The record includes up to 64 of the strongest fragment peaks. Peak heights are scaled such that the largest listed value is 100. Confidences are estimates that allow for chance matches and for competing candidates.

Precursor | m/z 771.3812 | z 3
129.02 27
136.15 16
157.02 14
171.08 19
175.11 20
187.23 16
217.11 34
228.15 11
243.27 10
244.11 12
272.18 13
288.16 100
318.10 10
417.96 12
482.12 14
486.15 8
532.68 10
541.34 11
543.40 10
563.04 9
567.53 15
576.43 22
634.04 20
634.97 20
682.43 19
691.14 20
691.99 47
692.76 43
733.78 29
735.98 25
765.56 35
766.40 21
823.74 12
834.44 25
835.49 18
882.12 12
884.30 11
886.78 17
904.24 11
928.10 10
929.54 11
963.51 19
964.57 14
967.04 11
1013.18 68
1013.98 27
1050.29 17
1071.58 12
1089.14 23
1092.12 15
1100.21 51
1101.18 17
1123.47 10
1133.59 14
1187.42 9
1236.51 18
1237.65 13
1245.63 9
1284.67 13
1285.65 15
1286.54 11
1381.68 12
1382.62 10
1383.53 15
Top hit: IGGASSRGENSYGLETVCKDIR
Match probability: 99%
Alternatives: none found
Molecular formula: C95H158N30O35S
Theoretical neutral mass: 2311.1227 Da
Intensity explained: 45%
Measured neutral mass: 2311.122 Da
Fragment annotation: 288.16 y2, 1013.18 b20^2, 1100.21 y21^2, 691.99 y12^2, 765.56 prec-H2O^3, 733.78 y21^3, 834.44 y7, 175.11 y1, 171.08 b2, 963.51 y8, 1236.51 b13, 136.15 imm(Y), 1383.53 y12, 567.53 y10^2, 1133.59 y10, 964.57 y8 13C, 1237.65 b13 13C, 1071.58 y20^2, 417.96 y7^2, 228.15 b3, 929.54 b10

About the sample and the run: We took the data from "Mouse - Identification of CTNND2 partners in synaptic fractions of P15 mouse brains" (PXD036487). The material is from Mus musculus. Recorded for this sample: strain: Swiss; material: brain synaptic membrane fraction; time: postnatal day 15. Proteins were digested with trypsin. Note that the data were acquired on Orbitrap Fusion with HCD fragmentation. Low-resolution MS/MS; allow 0.5 m/z on fragment masses.